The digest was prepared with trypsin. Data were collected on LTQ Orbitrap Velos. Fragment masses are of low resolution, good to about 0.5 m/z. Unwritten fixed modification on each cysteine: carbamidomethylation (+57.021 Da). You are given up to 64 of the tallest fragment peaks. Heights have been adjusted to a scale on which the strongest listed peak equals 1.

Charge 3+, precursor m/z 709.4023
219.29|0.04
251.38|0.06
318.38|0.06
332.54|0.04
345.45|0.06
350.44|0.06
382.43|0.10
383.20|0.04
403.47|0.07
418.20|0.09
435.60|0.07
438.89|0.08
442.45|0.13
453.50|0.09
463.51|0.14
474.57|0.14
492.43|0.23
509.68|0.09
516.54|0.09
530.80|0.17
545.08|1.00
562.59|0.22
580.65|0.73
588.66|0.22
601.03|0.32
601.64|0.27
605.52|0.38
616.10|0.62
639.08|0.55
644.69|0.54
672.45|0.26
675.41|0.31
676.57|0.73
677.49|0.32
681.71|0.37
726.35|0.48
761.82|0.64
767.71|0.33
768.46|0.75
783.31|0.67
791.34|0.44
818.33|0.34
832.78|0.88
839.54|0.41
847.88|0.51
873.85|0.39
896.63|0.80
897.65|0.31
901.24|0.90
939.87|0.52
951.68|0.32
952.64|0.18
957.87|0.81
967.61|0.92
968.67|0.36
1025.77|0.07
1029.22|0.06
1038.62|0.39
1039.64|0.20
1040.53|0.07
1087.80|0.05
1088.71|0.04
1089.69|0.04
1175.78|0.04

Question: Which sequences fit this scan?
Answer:
  VLLHVLFEHAAGYALFAVR, almost certain, 99%

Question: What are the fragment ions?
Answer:
345.45,y_3
492.43,y_4
605.52,y_5
676.57,y_6
839.54,y_7
896.63,y_8
967.61,y_9
1038.62,y_10
1175.78,y_11
588.66,y_11++
783.31,y_14++
832.78,y_15++
901.24,y_16++
601.03,y_16+++
957.87,y_17++
639.08,y_17+++
463.51,b_4
562.59,b_5
675.41,b_6
951.68,b_8
545.08,b_9++
580.65,b_10++
616.10,b_11++
644.69,b_12++
761.82,b_14++
818.33,b_15++
726.35,y_13++ or b_13++
677.49,y_6 isotope
897.65,y_8 isotope
952.64,b_8 isotope
968.67,y_9 isotope
1039.64,y_10 isotope

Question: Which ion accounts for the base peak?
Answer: You are looking at b_9++ at m/z 545.08, which corresponds to the first 9 residues (VLLHVLFEH), charge 2+.

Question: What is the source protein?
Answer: Nucleolar protein 56 (RCJMB04_2i9, Q5ZMD0), residues 2 to 20 (shared; other genes: 1).

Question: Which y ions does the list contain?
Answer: y3, y4, y5, y6, y7, y8, y9, y10, y11, y14, y15, y16 and y17.